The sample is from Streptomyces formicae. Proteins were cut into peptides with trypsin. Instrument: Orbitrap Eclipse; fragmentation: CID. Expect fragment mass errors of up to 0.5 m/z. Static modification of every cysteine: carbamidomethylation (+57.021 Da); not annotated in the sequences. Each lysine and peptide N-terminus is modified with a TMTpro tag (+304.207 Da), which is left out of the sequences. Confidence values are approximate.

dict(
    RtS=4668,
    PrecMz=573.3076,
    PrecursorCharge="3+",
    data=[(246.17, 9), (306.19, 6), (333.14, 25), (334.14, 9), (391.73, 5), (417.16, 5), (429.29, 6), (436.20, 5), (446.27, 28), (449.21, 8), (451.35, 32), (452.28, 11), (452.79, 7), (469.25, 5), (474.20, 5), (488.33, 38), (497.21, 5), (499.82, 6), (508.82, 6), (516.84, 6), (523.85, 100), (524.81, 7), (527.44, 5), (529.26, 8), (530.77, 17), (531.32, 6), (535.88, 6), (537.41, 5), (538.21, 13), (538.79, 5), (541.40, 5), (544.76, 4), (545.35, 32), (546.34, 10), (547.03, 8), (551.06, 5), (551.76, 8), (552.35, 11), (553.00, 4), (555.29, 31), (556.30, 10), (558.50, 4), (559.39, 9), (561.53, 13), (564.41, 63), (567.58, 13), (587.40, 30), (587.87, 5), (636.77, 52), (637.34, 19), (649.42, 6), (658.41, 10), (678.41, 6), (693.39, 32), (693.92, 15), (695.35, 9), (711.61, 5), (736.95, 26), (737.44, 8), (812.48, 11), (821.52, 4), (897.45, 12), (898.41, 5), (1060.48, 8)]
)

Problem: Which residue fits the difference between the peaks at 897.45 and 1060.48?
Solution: The step is 163.03; tyrosine (Y) has residue mass 163.06 and matches it.

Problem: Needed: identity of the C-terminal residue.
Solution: Residue: arginine (R).

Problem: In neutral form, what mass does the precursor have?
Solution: 1716.901 Da, found by subtracting 1.00728 from the m/z and multiplying the difference by 3.

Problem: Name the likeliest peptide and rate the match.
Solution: YNGEEYLVLSAR - very high, 99%

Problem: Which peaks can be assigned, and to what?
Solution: y2 = 246.17, y3 = 333.14, y4 = 446.27, y5 = 545.35, y6 = 658.41, y7 = 821.52, b5 = 897.45, b6 = 1060.48, b6^2 = 530.77, b7^2 = 587.40, b8^2 = 636.77, b9^2 = 693.39, b10^2 = 736.95, y4-NH3 = 429.29, b2-H2O = 564.41, precursor-H2O^3 = 567.58, y5+i = 546.34, b5+i = 898.41